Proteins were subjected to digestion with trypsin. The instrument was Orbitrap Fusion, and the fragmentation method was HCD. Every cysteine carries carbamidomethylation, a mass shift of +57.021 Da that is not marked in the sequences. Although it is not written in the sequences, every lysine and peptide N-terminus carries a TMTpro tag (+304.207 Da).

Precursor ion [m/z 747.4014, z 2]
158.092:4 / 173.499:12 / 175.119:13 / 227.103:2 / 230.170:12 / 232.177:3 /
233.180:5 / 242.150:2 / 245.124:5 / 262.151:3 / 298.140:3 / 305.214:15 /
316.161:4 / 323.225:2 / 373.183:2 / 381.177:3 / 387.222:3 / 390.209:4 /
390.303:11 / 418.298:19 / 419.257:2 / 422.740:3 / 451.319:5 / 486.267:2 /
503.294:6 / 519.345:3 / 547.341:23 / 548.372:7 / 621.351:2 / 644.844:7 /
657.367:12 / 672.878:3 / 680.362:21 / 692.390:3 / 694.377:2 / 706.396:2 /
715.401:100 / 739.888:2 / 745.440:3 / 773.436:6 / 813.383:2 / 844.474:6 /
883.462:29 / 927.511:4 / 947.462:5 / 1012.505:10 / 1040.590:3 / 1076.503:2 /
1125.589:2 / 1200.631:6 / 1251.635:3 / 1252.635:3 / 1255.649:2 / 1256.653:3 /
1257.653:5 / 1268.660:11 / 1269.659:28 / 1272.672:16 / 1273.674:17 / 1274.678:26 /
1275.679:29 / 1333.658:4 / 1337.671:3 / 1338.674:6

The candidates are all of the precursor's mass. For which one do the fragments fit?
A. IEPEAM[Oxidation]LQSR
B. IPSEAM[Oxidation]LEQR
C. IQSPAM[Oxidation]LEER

A, IEPEAM[Oxidation]LQSR. Matched b and y ion counts: 10 for A, 3 for B and 3 for C.

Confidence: very high, 99%
Identified fragments: y1-NH3 at 158.092; y1 at 175.119; y2-NH3 at 245.124; y2 at 262.151; int. PEA at 298.140; cleaved tag at 305.214; y3-NH3 at 373.183; y3 at 390.209; a1 at 390.303; b1 at 418.298; y4-NH3 at 486.267; y4 at 503.294; a2 at 519.345; b2 at 547.341; y6-CH4SO at 657.367; p-CH4SO++ at 715.401; a4 at 745.440; b4 at 773.436; b5 at 844.474; y8-CH4SO at 883.462; b6-CH4SO at 927.511; y8 at 947.462; y9-CH4SO at 1012.505; b7-CH4SO at 1040.590; y9 at 1076.503